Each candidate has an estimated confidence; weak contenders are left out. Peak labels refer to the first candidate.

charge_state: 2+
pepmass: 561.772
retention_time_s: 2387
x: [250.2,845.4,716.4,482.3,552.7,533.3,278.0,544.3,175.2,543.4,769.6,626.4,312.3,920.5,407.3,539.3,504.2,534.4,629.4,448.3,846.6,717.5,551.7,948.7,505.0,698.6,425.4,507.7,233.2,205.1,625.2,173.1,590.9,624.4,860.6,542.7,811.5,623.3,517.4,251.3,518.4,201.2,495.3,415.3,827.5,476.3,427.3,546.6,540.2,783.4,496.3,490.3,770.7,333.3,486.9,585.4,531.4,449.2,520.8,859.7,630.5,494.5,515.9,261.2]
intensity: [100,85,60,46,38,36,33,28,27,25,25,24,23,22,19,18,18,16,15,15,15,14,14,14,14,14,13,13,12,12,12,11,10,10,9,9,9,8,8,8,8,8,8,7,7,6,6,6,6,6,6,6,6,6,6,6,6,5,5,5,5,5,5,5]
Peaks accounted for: 175.2 (y1), 250.2 (a2), 278.0 (b2), 312.3 (y2), 407.3 (b3 or y3-H2O), 425.4 (y3), 476.3 (b4-H2O), 482.3 (y4), 505.0 (y8^2), 552.7 (prec-H2O^2), 623.3 (b5-H2O), 629.4 (y5), 630.5 (y5 M+1), 716.4 (y6), 717.5 (y6 M+1), 783.4 (a7), 811.5 (b7), 827.5 (y7-H2O), 845.4 (y7), 846.6 (y7 M+1)
First choice: [Carbamidomethyl]-GYESFGIHR
Reliability: 0.70
Competing matches: other (0.30)

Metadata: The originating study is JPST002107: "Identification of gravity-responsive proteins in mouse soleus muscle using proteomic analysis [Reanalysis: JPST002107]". The sample originates from Mus musculus. Proteolysis was carried out with trypsin. The mass spectrometer used for acquisition was LTQ Orbitrap Elite. Low-resolution MS/MS; allow 0.5 m/z on fragment masses.